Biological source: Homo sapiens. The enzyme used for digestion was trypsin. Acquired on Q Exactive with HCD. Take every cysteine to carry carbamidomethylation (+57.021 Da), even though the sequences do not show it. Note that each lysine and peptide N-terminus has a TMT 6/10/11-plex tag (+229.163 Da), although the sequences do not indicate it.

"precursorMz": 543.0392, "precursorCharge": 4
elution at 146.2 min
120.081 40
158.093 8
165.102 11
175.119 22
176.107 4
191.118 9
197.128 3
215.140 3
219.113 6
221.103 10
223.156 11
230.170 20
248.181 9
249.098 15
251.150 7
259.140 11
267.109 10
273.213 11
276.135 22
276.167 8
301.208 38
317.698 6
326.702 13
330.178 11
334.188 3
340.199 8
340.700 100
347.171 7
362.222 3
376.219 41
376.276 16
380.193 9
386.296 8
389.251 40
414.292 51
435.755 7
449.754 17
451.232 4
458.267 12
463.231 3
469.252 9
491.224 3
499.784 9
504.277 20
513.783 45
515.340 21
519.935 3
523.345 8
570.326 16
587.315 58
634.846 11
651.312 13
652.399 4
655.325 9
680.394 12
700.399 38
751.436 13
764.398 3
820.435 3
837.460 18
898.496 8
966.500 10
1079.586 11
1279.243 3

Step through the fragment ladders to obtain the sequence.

The precursor ion at m/z 543.0392 carries charge 4+, so its neutral mass is 2168.128 Da.

y-ion series, C-terminus onward, starting at 19.018 (water plus a proton):
y1 175.119: +156.101 = R
y2 276.167: +101.048 = T
y3 389.251: +113.084 = L/I
y4 504.277: +115.026 = D
y5 651.312: +147.035 = M(+15.99)
y6 764.398: +113.086 = L/I
Delta (MH+ - last y): 1404.74 = an open gap

Series: b; read from: N-terminus; start: a proton (1.007):
b1 301.208: +300.201 = A with the terminal +229.16
b2 414.292: +113.084 = L/I
b4 680.394: +266.102 = a gap (could be E + H, in either order)
b5 751.436: +71.042 = A
b6 898.496: +147.060 = F

Between the cleavages of b 898.496 and y 764.398, by the precursor mass: 507.25 = an open gap

Reading, N- to C-terminus: AL(266.102 Da)AF(507.25 Da)LM[Oxidation]DLTR (unresolved stretches are given as masses). I and L are not distinguished.

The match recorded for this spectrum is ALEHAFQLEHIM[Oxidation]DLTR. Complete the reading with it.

266.102: EH, 266.102 by calculation
507.25: QLEH, 507.244 by calculation
The peptide's calculated mass is 2168.125 Da.

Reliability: very strong, 99%
What each peak is: 175.119 = y1 +R, 276.167 = y2 +T, 389.251 = y3 +L, 504.277 = y4 +D, 651.312 = y5 +M[Oxidation], 764.398 = y6 +I, 451.232 = y7^2+ +H, 301.208 = b1 +A, 414.292 = b2 +L, 680.394 = b4 +EH, 340.700 = b4^2+, 751.436 = b5 +A, 376.219 = b5^2+, 898.496 = b6 +F, 449.754 = b6^2+, 513.783 = b7^2+ +Q, 570.326 = b8^2+ +L, 634.846 = b9^2+ +E, 469.252 = b10^3+ +H, 158.093 = y1-NH3, 259.140 = y2-NH3, 587.315 = y5-CH4SO, 700.399 = y6-CH4SO, 837.460 = y7-CH4SO, 966.500 = y8-CH4SO, 1079.586 = y9-CH4SO, 273.213 = a1, 386.296 = a2, 515.340 = a3, 652.399 = a4, 191.118 = internal-AF-CO, 197.128 = internal-LT-H2O, 215.140 = internal-LT, 219.113 = internal-AF, 223.156 = internal-HI-CO, 249.098 = internal-EH-H2O, 251.150 = internal-HI, 267.109 = internal-EH, 276.135 = internal-FQ, 347.171 = internal-AFQ, 380.193 = internal-LEH, 120.081 = Imm-F, 230.170 = whole tag